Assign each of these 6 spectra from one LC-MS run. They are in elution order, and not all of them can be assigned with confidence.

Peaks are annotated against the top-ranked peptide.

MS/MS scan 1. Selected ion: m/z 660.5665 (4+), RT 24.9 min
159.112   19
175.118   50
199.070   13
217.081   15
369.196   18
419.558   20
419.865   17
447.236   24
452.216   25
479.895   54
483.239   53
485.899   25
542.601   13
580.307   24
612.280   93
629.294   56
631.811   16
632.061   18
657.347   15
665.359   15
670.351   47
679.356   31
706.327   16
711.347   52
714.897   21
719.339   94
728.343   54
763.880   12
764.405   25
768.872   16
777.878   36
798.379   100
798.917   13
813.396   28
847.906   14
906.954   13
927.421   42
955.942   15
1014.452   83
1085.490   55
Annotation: 175.118 [y1 +R] | 369.196 [y3 +GH] | 483.239 [y4 +N] | 612.280 [y5 +E] | 711.347 [y6 +V] | 798.379 [y7 +S] | 927.421 [y8 +E] | 1014.452 [y9 +S] | 1085.490 [y10 +A] | 629.294 [b7 2+] | 419.865 [b7 3+] | 452.216 [b8 3+ +P] | 728.343 [b9 2+ +T] | 485.899 [b9 3+] | 777.878 [b10 2+ +V] | 813.396 [b11 2+ +A] | 542.601 [b11 3+] | 580.307 [b7-H3PO4 2+] | 679.356 [b9-H3PO4 2+] | 719.339 [b9-H2O 2+] | 768.872 [b10-H2O 2+] | 764.405 [b11-H3PO4 2+] | 847.906 [b12-H2O 2+] | 955.942 [b14-H2O 2+] | 199.070 [int SE-H2O] | 217.081 [int SE]
Top hit: (tmtpro)-RNS(ph)RTEEPTVASESVENGHR, probability 0.65 or (tmtpro)-RNSRT(ph)EEPTVASESVENGHR, probability 0.35

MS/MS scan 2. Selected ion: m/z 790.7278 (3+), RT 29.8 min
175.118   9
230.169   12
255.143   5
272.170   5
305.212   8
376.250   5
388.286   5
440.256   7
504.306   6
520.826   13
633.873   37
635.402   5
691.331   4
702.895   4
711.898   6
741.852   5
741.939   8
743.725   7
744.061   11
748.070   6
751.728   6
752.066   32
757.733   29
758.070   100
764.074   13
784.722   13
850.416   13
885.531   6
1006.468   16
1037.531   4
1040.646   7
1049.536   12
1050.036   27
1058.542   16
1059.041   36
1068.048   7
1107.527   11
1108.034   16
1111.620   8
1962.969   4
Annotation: 175.118 [y1 +R] | 272.170 [y2 +P] | 440.256 [y4 +PA] | 1040.646 [y7 +PK(tmtpro)A] | 520.826 [y7 2+] | 633.873 [y9 2+ +PE] | 376.250 [b1 +(tmtpro)-A] | 504.306 [b2 +Q] | 850.416 [b6] | 255.143 [y2-NH3] | 711.898 [y11-H3PO4 2+] | 1006.468 [b8-H3PO4] | 758.070 [precursor-H3PO4 3+] | 784.722 [precursor-H2O 3+] | 305.212 [tag ion]
Top hit: (tmtpro)-AQSGSDSS(ph)PEPK(tmtpro)APAPR, probability 0.80 or (tmtpro)-AQSGSDS(ph)SPEPK(tmtpro)APAPR, probability 0.15

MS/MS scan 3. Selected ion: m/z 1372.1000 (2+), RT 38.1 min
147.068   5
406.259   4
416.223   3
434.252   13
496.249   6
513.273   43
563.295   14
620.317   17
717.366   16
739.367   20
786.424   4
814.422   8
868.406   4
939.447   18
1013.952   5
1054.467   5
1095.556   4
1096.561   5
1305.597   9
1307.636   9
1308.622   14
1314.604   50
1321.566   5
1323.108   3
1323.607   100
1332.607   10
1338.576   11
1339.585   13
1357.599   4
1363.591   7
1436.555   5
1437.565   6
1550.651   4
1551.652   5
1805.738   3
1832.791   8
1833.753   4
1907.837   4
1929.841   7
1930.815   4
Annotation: 416.223 [y4] | 513.273 [y5 +P] | 739.367 [y7 +PE] | 868.406 [y8 +E] | 939.447 [y9 +A] | 1054.467 [y10 +D] | 1436.555 [y14] | 434.252 [b1 +(tmtpro)-E] | 563.295 [b2 +E] | 620.317 [b3 +G] | 717.366 [b4 +P] | 814.422 [b5 +P] | 1095.556 [b8 +PPS] | 1307.636 [b10 +PD] | 496.249 [y5-NH3] | 1338.576 [y14-H3PO4] | 1550.651 [y16-H3PO4] | 406.259 [a1] | 786.424 [a5] | 1323.108 [precursor-H3PO4 2+] | 1363.591 [precursor-NH3 2+] | 1096.561 [b8 iso1] | 1339.585 [y14-H3PO4 iso1] | 1437.565 [y14 iso1] | 1551.652 [y16-H3PO4 iso1]
Top hit: (tmtpro)-EEGPPPPSPDGASS(ph)DAEPEPPSGR, probability 0.55 or (tmtpro)-EEGPPPPSPDGAS(ph)SDAEPEPPSGR, probability 0.45

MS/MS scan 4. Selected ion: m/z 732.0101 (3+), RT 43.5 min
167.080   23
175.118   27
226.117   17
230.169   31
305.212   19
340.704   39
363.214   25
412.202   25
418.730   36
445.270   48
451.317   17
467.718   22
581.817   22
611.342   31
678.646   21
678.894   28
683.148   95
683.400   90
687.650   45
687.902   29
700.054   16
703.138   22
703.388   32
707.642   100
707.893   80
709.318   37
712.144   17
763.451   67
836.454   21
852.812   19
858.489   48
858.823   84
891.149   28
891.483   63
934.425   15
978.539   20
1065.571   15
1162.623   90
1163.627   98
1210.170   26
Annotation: 175.118 [y1 +R] | 763.451 [y6] | 978.539 [y8 +SQ] | 1065.571 [y9 +S] | 1162.623 [y10 +P] | 581.817 [y10 2+] | 445.270 [b2-H3PO4] | 709.318 [b4-H3PO4] | 934.425 [b6-H3PO4] | 305.212 [tag ion] | 1163.627 [y10 iso1]
Top hit: (tmtpro)-AS(ph)PS(ph)PQPSSQPLQIHR, probability 0.90
Matched intensity: 29%

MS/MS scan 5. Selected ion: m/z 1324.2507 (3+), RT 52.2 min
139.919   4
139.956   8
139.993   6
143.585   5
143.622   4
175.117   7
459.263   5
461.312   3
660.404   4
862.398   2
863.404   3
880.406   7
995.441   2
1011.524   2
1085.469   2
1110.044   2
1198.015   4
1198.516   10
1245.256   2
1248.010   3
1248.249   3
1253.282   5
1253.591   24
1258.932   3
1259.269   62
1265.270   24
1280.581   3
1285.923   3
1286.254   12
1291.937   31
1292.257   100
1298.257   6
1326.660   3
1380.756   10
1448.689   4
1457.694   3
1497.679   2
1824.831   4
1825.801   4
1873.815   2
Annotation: 175.117 [y1 +R] | 459.263 [y5] | 880.406 [y8 +EYE] | 995.441 [y9 +D] | 461.312 [b1 +(tmtpro)-R] | 660.404 [b3 +QA] | 862.398 [y8-H2O] | 1198.015 [y22-H3PO4 2+] | 1380.756 [b13-H3PO4] | 1198.516 [y22-H3PO4 2+ iso1]
Top hit: (tmtpro)-RQAPGVGAVGGGS(ph)PEREEVGAGYNS(ph)EDEYEAAAAR, probability 0.55

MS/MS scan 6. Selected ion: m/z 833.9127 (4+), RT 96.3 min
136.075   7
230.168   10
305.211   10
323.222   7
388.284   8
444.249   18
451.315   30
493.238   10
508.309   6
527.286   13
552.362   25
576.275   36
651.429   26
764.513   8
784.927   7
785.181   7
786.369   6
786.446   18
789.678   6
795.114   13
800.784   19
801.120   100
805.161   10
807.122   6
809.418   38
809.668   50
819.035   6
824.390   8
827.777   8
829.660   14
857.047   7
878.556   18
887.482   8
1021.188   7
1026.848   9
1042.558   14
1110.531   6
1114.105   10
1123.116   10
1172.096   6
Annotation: 451.315 [y1 +K(tmtpro)] | 552.362 [y2 +T] | 651.429 [y3 +V] | 764.513 [y4 +I] | 878.556 [y5 +N] | 508.309 [y6 2+ +H] | 1042.558 [y16 2+] | 493.238 [b5 2+] | 819.035 [b18 3+] | 857.047 [b19 3+ +N] | 444.249 [b5-H3PO4 2+] | 576.275 [b7-H3PO4 2+] | 1110.531 [b17-H3PO4 2+] | 809.418 [precursor-H3PO4 4+] | 829.660 [precursor-NH3 4+] | 136.075 [imm(Y)] | 305.211 [tag ion] | 809.668 [precursor-H3PO4 4+ iso1]
Top hit: (tmtpro)-QQTRS(ph)PS(ph)PTLSYYSSGLHNIVTK(tmtpro), probability 0.85
Matched intensity: 53%

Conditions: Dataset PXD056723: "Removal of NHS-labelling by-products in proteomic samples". Species in the dataset: Homo sapiens and Bos taurus. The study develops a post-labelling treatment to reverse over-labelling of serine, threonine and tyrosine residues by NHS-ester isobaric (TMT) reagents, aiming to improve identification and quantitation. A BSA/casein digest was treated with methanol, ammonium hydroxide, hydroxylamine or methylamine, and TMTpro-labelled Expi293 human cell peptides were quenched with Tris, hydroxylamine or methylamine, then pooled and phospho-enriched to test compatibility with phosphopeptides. Recorded for this sample: strain: Expi293; material: cell line tryptic peptides; treatment: pooled quench conditions; extract: phosphopeptide enriched (Zr IMAC); pooled channels: Tris, hydroxylamine, methylamine quench. Peptides were produced with trypsin as the protease. The instrument in this experiment was Orbitrap Ascend; ions were fragmented by HCD.